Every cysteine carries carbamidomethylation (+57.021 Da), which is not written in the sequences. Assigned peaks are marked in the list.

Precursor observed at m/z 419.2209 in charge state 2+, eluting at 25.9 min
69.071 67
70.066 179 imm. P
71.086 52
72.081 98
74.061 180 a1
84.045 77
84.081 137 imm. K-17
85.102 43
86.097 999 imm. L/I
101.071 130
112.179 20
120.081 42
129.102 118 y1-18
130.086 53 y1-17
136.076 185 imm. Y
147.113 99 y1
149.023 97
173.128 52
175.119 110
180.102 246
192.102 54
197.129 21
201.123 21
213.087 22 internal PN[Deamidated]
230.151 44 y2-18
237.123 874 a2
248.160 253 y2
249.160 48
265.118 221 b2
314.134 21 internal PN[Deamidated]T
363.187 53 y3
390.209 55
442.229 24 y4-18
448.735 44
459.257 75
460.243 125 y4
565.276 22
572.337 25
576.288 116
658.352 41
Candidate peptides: {"TYIPN[Deamidated]TK": "99%"}
PTMs: deamidation on N5; Elemental formula: C38H60N8O13; Share of listed intensity explained: 70%; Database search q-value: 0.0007; Source protein: Calcium-binding and coiled-coil domain-containing protein 1 (CALCOCO1, Q9P1Z2); Residues: 23-29; Organism: Homo sapiens; Measured neutral mass: 836.427 Da

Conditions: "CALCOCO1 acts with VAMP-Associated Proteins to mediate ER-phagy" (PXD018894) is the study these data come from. The sample under study is from Homo sapiens. Sample conditions: strain: Flp-In T-REx HEK293; material: cell lysate; genotype: stable expression of EGFP-CALCOCO1; treatment: bait: EGFP-CALCOCO1; extract: GFP immunoprecipitate. Proteins were cut into peptides with trypsin. Run on Q Exactive, fragmented with HCD.